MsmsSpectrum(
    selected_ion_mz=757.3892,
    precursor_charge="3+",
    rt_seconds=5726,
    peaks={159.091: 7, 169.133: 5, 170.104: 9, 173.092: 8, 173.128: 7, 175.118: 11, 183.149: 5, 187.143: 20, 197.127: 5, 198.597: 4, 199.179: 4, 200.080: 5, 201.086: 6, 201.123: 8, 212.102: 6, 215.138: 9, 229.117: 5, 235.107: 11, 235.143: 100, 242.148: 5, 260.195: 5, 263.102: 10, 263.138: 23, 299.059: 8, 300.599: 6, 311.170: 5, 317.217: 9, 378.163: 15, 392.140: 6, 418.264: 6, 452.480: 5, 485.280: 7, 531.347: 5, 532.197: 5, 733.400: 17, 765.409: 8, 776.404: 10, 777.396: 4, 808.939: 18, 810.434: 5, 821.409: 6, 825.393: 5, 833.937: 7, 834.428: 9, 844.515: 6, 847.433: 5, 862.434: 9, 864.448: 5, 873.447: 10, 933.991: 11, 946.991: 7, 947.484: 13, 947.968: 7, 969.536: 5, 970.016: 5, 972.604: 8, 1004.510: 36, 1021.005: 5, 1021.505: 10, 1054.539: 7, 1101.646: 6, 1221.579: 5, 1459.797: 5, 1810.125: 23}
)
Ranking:
1. YVDFESAEDLEKALELTGLK 99%
Mods: none; Theoretical neutral mass: 2269.1366 Da; Matched intensity: 52%; Protein: Nucleolin (NCL, P19338); Residues: 351-370; Protein's organism: Homo sapiens; Peptide ends: one end was not made by the enzyme; Residues the ladder does not order: Y1-V2, F4-E5, S6-L10, A13-E15, L19-K20
Ion assignments:
173.09 → int. AE-CO
187.14 → int. LT-CO
197.13 → int. LT-H2O
201.09 → int. AE
201.12 → y4-NH3^2
215.14 → int. LT
229.12 → int. DL
235.11 → int. DF-CO
235.14 → a2
260.20 → y2
263.10 → int. DF
263.14 → b2
317.22 → y3
378.16 → b3
418.26 → y4
531.35 → y5
808.94 → y15^2
844.52 → y8
864.45 → y16-H2O^2
946.99 → y17^2
972.60 → y9
1004.51 → y18^2
1101.65 → y10

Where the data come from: Source species: Homo sapiens. Sample conditions: strain: HEK293; material: cell lysate; extract: GFP-Trap affinity pull-down. Proteins were cut into peptides with trypsin. The mass spectrometer used was Q Exactive HF-X, with HCD as the fragmentation method.